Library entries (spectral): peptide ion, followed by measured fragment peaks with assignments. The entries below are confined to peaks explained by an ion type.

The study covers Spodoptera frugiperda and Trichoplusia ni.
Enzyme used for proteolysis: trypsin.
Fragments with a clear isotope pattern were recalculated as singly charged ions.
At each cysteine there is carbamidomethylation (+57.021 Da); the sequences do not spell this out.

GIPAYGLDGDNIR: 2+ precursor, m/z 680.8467
136.076 9 immonium Y
141.102 23 int. PA-CO
143.118 13 a_2
169.097 35 int. PA
171.113 3 b_2
175.118 6 y_1
268.165 4 b_3
288.202 1 y_2
332.160 9 int. PAY
339.204 2 b_4
389.181 10 int. PAYG
402.245 10 y_3
449.206 1 int. YGLD
474.272 6 a_5
502.266 3 b_5
511.749 2 y_9++
574.295 28 y_5
587.284 1 y_11-NH3++
617.296 4 int. PAYGLD
689.321 30 y_6
802.407 20 y_7
842.403 2 y_8-NH3
859.429 79 y_8
1004.482 3 y_9-H2O
1022.492 100 y_9
1093.527 48 y_10
1190.581 78 y_11
Probability correct: 0.99

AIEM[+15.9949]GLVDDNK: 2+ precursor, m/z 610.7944
129.102 16 y_1-H2O
147.113 5 y_1
157.134 100 a_2
185.129 33 b_2
261.156 25 y_2
314.172 16 b_3
318.149 7 int. M[+15.9949]GL
376.182 14 y_3
491.210 44 y_4
590.280 55 y_5
703.368 7 y_6
760.385 88 y_7
843.418 22 y_8-CH4SO
907.417 28 y_8
1018.452 15 y_9-H2O
1036.458 57 y_9
Probability correct: 0.99

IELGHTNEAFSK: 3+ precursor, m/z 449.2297
120.081 100 immonium F
129.103 15 y_1-H2O
130.086 9 y_1-NH3
147.113 15 y_1
215.139 24 a_2
216.136 2 y_2-H2O
234.145 15 y_2
243.133 6 b_2
381.215 4 y_3
458.219 8 y_8-H2O++
616.798 5 y_11++
695.333 3 y_6
796.383 22 y_7
933.452 11 y_8
972.456 10 y_9-H2O
990.469 13 y_9
1103.553 11 y_10
1214.585 18 y_11-H2O
Probability correct: 0.99

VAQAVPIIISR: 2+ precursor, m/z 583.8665
143.118 3 a_2
171.113 5 b_2
172.107 1 int. AQ-CO
175.119 1 y_1
200.103 6 int. AQ
211.145 2 int. PI
271.141 6 int. AQA
281.160 1 b_3-H2O
282.143 1 b_3-NH3
299.171 14 b_3
324.229 2 int. PII
341.219 2 y_6-NH3++
342.214 3 a_4
370.209 16 b_4
375.237 1 y_3
441.283 3 a_5
469.277 3 b_5
488.320 2 y_4
601.405 2 y_5
681.434 2 y_6-NH3
698.457 100 y_6
797.525 15 y_7
868.563 24 y_8
978.611 6 y_9-H2O
979.597 2 y_9-NH3
996.621 8 y_9
1067.662 1 y_10
Probability correct: 0.99